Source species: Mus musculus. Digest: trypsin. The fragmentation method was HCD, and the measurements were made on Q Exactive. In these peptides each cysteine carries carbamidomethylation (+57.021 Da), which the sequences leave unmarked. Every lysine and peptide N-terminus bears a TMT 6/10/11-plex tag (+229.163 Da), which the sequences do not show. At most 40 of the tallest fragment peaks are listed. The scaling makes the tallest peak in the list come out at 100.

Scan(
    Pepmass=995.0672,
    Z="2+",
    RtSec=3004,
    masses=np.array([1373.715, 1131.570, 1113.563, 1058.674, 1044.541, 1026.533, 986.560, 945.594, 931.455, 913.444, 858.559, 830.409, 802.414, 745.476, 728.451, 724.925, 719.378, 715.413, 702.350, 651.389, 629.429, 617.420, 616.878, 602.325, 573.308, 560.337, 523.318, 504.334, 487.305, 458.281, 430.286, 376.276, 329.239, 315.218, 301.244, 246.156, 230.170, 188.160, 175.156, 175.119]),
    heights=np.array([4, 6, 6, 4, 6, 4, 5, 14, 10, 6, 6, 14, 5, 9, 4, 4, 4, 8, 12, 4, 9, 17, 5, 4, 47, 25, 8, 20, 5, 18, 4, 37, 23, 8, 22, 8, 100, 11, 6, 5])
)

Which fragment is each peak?
230.170 → cleaved tag
301.244 → a1
329.239 → b1
376.276 → y1
430.286 → a2
458.281 → b2
487.305 → y2-NH3
504.334 → y2
573.308 → b3
617.420 → y3
702.350 → b4
728.451 → y4-NH3
745.476 → y4
802.414 → a5
830.409 → b5
858.559 → y5
913.444 → b6-H2O
931.455 → b6
945.594 → y6
986.560 → parent-NH3^2
1026.533 → b7-H2O
1044.541 → b7
1058.674 → y7
1113.563 → b8-H2O
1131.570 → b8

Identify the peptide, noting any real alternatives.
VEDEQTLSLQLQK
Posterior probability: 0.99

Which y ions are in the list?
y1, y2, y3, y4, y5, y6 and y7.

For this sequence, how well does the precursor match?
Referenced to the computed m/z of 995.0671, the error is +0.1 ppm.

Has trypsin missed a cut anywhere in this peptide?
There are none.